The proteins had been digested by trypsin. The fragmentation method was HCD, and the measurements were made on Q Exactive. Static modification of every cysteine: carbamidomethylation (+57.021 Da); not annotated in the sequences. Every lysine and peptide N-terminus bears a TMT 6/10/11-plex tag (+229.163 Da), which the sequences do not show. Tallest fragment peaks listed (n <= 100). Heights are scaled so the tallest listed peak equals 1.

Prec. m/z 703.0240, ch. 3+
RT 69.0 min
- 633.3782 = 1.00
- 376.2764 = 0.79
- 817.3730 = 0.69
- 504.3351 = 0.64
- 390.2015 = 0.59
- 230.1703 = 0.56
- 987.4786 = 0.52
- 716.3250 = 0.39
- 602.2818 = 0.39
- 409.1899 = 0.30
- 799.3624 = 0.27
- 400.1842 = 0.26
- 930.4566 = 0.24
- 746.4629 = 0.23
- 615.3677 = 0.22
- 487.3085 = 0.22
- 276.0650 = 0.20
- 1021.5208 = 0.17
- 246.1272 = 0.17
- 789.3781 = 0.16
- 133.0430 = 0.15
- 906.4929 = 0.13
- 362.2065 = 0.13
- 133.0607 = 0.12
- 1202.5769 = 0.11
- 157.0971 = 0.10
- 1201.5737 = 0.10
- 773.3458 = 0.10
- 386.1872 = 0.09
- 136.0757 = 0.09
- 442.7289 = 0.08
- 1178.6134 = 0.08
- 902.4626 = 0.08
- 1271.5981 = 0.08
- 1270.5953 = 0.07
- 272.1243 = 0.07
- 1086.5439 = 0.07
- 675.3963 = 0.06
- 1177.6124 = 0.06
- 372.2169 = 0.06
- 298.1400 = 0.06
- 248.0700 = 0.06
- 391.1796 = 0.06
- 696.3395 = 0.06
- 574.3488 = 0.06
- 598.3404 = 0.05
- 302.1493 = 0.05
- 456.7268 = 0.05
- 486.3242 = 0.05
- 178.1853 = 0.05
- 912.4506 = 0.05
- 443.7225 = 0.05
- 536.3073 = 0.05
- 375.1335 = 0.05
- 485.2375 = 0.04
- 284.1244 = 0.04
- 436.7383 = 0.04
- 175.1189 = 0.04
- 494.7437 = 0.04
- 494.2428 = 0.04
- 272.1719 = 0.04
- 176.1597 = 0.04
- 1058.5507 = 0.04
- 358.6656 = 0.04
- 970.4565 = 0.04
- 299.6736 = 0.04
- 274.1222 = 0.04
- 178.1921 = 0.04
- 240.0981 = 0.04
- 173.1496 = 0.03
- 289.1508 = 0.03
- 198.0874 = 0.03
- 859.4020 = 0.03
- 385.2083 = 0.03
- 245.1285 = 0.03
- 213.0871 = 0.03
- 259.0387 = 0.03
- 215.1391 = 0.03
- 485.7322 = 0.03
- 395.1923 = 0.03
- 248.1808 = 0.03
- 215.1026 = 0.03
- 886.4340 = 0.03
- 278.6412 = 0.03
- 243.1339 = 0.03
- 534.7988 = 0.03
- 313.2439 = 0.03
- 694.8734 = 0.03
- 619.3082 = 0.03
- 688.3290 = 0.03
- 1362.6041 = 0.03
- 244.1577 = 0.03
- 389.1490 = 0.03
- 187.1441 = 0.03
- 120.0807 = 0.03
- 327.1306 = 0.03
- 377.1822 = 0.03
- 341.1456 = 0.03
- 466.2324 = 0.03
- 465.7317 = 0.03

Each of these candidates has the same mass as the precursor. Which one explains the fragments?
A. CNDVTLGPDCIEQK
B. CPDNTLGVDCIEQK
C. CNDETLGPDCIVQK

CPDNTLGVDCIEQK, listed as B. Matched fragment ions of the b and y series: 9 for A, 15 for B and 3 for C.

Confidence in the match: 0.99
Marked peaks:
Imm-C(cam): 133.0430
GV internal: 157.0971
TL-CO internal: 187.1441
PD internal: 213.0871
VD internal: 215.1026
TL internal: 215.1391
intact tag: 230.1703
IE internal: 243.1339
y2-NH3^2+: 244.1577
CI-CO internal: 246.1272
DC-CO internal: 248.0700
GVD internal: 272.1243
CI internal: 274.1222
DC internal: 276.0650
PDN internal: 327.1306
a1: 362.2065
VDC internal: 375.1335
y1: 376.2764
LGVD internal: 385.2083
DCI internal: 389.1490
b1: 390.2015
y2-H2O: 486.3242
y2-NH3: 487.3085
y2: 504.3351
b3: 602.2818
y3-H2O: 615.3677
y3: 633.3782
a4: 688.3290
b4: 716.3250
y4: 746.4629
a5: 789.3781
b5-H2O: 799.3624
b5: 817.3730
a6: 902.4626
y5: 906.4929
b6-H2O: 912.4506
b6: 930.4566
b7-NH3: 970.4565
b7: 987.4786
y6: 1021.5208
a8: 1058.5507
b8: 1086.5439
y8: 1177.6124
y8 isotope: 1178.6134
b9: 1201.5737
b9 isotope: 1202.5769